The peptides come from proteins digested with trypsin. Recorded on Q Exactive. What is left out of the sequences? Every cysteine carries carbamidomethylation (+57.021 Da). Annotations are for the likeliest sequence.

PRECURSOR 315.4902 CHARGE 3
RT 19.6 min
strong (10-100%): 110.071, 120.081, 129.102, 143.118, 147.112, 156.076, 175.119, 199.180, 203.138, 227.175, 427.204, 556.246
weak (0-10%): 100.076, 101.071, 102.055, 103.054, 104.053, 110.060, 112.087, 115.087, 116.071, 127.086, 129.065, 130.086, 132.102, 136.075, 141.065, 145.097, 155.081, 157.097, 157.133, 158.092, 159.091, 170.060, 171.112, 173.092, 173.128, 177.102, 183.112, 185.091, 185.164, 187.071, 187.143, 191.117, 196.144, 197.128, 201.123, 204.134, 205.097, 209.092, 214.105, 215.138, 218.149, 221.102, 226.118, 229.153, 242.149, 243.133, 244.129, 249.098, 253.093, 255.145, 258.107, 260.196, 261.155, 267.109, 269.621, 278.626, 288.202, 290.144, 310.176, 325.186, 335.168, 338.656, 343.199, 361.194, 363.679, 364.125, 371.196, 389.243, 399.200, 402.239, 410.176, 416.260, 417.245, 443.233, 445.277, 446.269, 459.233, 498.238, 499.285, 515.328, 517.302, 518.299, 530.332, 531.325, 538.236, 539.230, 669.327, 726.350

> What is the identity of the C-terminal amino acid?
Arginine, R.

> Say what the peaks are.
y1	175.119
y2	290.144
y3	427.204
y3(2+)	214.105
y4	556.246
y4(2+)	278.626
y5	669.327
y5(2+)	335.168
y6	726.350
y6(2+)	363.679
y7(2+)	399.200
y1-17	158.092
y3-17	410.176
y4-18	538.236
y4-18(2+)	269.621
a2	191.117
int. AGI	242.149
immonium E	102.055
immonium H	110.071
immonium R-17	112.087
immonium F	120.081

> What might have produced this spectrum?
FAGIEHDR (99%)

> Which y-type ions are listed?
y1, y2, y3, y4, y5, y6 and y7.